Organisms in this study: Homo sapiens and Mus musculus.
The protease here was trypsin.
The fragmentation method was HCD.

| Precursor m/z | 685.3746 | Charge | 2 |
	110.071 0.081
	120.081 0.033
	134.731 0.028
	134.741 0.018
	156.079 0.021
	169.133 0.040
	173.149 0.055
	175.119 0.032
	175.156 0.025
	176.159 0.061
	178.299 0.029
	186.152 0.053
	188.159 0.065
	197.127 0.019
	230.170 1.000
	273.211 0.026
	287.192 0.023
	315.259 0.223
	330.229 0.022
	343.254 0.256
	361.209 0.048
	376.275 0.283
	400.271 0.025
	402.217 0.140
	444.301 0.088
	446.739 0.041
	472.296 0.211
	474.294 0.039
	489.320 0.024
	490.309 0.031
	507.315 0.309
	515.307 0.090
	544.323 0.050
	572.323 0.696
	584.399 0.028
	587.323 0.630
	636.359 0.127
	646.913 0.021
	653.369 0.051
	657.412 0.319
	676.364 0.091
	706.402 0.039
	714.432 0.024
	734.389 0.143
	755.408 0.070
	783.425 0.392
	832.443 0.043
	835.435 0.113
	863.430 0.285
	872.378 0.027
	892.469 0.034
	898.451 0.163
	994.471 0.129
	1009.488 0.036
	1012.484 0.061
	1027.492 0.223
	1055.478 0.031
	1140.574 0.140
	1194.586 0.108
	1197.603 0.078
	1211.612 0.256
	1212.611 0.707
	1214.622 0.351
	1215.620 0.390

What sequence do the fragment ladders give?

Precursor neutral mass is 1368.735 Da (m/z 685.3746, charge state 2+).

Series: y; read from: C-terminus; start: water plus a proton (19.018):
y1 376.275: +357.257 = K(+229.16)
y2 507.315: +131.040 = M
y3 636.359: +129.044 = E
y4 783.425: +147.066 = F
y5 898.451: +115.026 = D
y6 1027.492: +129.041 = E
Step from the final y ion to the whole peptide (MH+): 342.25 = L/I with the terminal +229.16

b series, N-terminal residue first, counted from a proton (1.007):
b1 343.254: +342.247 = L/I with the terminal +229.16
b2 472.296: +129.042 = E
b3 587.323: +115.027 = D
b4 734.389: +147.066 = F
b5 863.430: +129.041 = E
b6 994.471: +131.041 = M
Mass difference, last b ion to MH+ minus H2O: 357.26 = K(+229.16)

Assigned peptide [+229.1629]-LEDFEMK[+229.1629], theoretical mass 1368.736 Da. These steps cannot tell L from I.

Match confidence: 99%
Fragment assignments:
120.081,imm. F
230.170,cleaved tag
315.259,a1+
343.254,b1+
376.275,y1+
444.301,a2+
472.296,b2+
507.315,y2+
587.323,b3+
636.359,y3+
676.364,prec-H2O++
734.389,b4+
783.425,y4+
835.435,a5+
863.430,b5+
898.451,y5+
994.471,b6+
1009.488,y6-H2O+
1027.492,y6+